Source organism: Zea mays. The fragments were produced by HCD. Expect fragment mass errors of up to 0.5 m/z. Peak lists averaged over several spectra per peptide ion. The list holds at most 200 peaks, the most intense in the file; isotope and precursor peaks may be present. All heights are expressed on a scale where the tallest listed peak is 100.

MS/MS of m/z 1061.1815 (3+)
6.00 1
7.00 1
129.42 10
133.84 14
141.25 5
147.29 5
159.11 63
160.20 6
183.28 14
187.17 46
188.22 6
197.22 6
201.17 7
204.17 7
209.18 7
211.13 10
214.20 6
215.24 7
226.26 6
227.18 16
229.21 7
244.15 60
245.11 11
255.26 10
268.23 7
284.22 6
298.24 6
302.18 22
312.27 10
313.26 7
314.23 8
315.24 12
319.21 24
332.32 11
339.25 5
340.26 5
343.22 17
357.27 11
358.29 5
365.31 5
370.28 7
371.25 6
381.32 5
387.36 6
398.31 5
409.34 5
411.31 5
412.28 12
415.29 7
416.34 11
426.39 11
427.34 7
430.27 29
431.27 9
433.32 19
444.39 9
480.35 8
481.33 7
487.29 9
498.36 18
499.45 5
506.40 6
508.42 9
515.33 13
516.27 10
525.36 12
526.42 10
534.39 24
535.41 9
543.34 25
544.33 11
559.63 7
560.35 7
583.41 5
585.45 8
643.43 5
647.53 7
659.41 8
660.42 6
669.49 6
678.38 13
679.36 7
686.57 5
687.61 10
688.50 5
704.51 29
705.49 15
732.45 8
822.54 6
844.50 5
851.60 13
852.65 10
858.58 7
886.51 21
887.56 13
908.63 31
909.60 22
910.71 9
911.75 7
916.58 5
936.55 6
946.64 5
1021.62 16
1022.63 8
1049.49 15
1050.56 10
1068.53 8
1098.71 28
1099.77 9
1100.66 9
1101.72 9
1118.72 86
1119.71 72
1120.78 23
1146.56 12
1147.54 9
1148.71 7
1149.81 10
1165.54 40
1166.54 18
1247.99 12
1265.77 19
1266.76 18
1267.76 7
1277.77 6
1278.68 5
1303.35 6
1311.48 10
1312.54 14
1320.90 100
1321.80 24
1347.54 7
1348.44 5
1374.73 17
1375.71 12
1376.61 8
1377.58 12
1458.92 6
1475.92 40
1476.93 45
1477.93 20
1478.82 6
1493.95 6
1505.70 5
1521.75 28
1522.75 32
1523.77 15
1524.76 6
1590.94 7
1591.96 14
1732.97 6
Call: SVDQLPMNYGDAHYDPLFPLGFGLTTQGK
Posterior probability: 99%
Alternatives: nothing close
Mods: none
Chemical formula: C145H213N35O44S
Theoretical neutral mass: 3180.5226 Da
Matched intensity: 40%
Backbone bonds with an ion: 18 of 28
Annotated peaks: 147.29 -> y1; 204.17 -> y2; 332.32 -> y3; 433.32 -> y4; 534.39 -> y5; 647.53 -> y6; 704.51 -> y7; 851.60 -> y8; 426.39 -> y8^2+; 908.63 -> y9; 1021.62 -> y10; 1118.72 -> y11; 1265.77 -> y12; 1475.92 -> y14; 1590.94 -> y15; 187.17 -> b2; 302.18 -> b3; 430.27 -> b4; 543.34 -> b5; 314.23 -> y3-H2O; 315.24 -> y3-NH3; 415.29 -> y4-H2O; 416.34 -> y4-NH3; 1458.92 -> y14-NH3; 284.22 -> b3-H2O; 412.28 -> b4-H2O; 525.36 -> b5-H2O; 159.11 -> a2; 515.33 -> a5; 431.27 -> b4 isotope; 535.41 -> y5 isotope; 544.33 -> b5 isotope; 705.49 -> y7 isotope; 909.60 -> y9 isotope; 1022.63 -> y10 isotope; 1119.71 -> y11 isotope; 1266.76 -> y12 isotope; 1476.93 -> y14 isotope